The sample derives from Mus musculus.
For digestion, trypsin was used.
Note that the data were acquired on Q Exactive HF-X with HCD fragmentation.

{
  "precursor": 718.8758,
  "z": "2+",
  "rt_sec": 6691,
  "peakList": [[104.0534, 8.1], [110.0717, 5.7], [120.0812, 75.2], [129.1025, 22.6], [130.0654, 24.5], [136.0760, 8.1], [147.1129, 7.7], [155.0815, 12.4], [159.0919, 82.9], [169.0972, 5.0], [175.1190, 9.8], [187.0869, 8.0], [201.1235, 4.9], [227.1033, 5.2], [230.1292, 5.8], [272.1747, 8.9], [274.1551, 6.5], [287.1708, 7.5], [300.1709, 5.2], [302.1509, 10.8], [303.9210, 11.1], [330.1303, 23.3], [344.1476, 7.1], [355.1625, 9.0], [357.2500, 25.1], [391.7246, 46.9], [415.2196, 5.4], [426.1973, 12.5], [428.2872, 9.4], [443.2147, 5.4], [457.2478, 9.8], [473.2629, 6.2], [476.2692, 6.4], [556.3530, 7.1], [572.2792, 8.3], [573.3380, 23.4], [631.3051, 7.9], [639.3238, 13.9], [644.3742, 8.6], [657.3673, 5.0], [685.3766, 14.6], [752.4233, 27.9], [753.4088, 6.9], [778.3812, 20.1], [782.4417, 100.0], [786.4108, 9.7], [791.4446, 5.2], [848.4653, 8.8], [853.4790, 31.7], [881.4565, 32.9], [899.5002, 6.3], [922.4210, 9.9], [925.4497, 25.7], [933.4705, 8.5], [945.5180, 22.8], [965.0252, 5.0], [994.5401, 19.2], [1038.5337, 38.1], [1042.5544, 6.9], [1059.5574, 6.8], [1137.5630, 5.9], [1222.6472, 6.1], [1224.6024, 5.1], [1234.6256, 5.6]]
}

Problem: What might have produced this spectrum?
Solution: VDDLLELYMGIR
Conf.: confident
Competing matches: nothing close

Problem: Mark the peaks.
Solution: y1 at 175.1190, y4 at 476.2692, y5 at 639.3238, y7 at 881.4565, y8 at 994.5401, y10 at 1222.6472, b3 at 330.1303, b4 at 443.2147, a4 at 415.2196, M immonium at 104.0534, Y immonium at 136.0760

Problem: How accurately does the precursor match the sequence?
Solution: The error is -0.7 ppm relative to the theoretical m/z of 718.8763.

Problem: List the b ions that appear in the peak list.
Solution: b3 and b4.